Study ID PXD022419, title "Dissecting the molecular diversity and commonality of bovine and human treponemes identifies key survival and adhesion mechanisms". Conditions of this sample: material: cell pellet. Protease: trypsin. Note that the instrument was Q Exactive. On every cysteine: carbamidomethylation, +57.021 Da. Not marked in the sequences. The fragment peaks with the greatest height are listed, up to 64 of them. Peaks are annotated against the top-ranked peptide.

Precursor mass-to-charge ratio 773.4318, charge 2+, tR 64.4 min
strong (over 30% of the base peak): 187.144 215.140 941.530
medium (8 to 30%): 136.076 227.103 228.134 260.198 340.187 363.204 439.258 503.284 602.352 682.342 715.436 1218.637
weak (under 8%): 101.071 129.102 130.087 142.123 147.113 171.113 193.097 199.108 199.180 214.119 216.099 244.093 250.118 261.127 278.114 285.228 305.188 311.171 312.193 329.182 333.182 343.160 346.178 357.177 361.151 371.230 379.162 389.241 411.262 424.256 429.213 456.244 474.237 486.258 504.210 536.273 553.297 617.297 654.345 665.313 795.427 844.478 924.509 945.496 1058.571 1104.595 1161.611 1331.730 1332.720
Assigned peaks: 147.11 y1 +K; 260.20 y2 +L; 389.24 y3 +E; 503.28 y4 +N; 602.35 y5 +V; 715.44 y6 +L; 844.48 y7 +E; 941.53 y8 +P; 1104.60 y9 +Y; 1161.61 y10 +G; 1218.64 y11 +G; 1331.73 y12 +I; 215.14 b2 +TL; 129.10 y1-H2O; 130.09 y1-NH3; 371.23 y3-H2O; 486.26 y4-NH3; 924.51 y8-NH3; 424.26 b5-H2O; 187.14 a2; 171.11 IG internal; 199.11 PE-CO internal; 214.12 VN internal; 216.10 NE-CO internal; 227.10 PE internal; 228.13 IGG internal; 244.09 NE internal; 278.11 GGY internal; 340.19 PEL internal; 343.16 VNE internal; 357.18 NEL internal; 439.26 PELV internal; 456.24 ELVN internal; 553.30 PELVN internal; 682.34 PELVNE internal; 136.08 Y immonium
Sequence: TLIGGYPELVNELK
Estimated probability: 0.99
PTMs: none; Chemical formula: C71H116N16O22; Calculated mass: 1544.8450 Da; Precursor error: +2.6 ppm; Bonds covered: 12 of 13; Order not shown by the fragments: T1-L2